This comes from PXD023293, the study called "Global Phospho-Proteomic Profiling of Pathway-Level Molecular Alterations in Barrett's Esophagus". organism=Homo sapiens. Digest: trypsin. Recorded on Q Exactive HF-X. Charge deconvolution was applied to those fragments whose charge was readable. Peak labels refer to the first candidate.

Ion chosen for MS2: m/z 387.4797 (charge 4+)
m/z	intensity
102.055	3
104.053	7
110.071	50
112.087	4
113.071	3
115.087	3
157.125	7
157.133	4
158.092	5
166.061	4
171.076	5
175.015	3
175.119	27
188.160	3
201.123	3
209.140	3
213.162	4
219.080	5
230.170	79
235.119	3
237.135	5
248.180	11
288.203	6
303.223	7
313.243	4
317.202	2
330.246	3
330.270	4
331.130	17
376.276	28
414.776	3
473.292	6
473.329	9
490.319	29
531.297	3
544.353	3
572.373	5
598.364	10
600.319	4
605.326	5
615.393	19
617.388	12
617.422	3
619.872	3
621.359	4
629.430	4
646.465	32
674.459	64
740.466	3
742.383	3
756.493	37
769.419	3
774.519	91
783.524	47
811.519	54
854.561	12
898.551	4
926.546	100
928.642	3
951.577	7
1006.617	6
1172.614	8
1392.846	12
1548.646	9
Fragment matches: 376.28 [y1 +K(+229.16)]; 490.32 [y2 +N]; 621.36 [y3 +M]; 317.20 [b1 +(+229.16)-S]; 674.46 [b2 +K(+229.16)]; 811.52 [b3 +H]; 926.55 [b4 +D]; 473.29 [y2-NH3]; 646.47 [a2]; 783.52 [a3]; 898.55 [a4]; 104.05 [imm M]; 110.07 [imm H]; 230.17 [intact tag]
First choice: (+229.16)-SK(+229.16)HDMNK(+229.16)
Conf.: firm
PTMs: a TMT 6/10/11-plex tag on the N-terminus, a TMT 6/10/11-plex tag on K2 and a TMT 6/10/11-plex tag on K7; Molecular formula: C58[13C]12H118N15[15N]3O18S; Precursor mass error: -0.6 ppm; Matched intensity: 54%; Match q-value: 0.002; Protein: Annexin A1 (ANXA1, P04083); Protein positions: 244-250; Neutral mass: 1545.890 Da; Termini: one end was not made by the enzyme; Residues the ladder does not order: none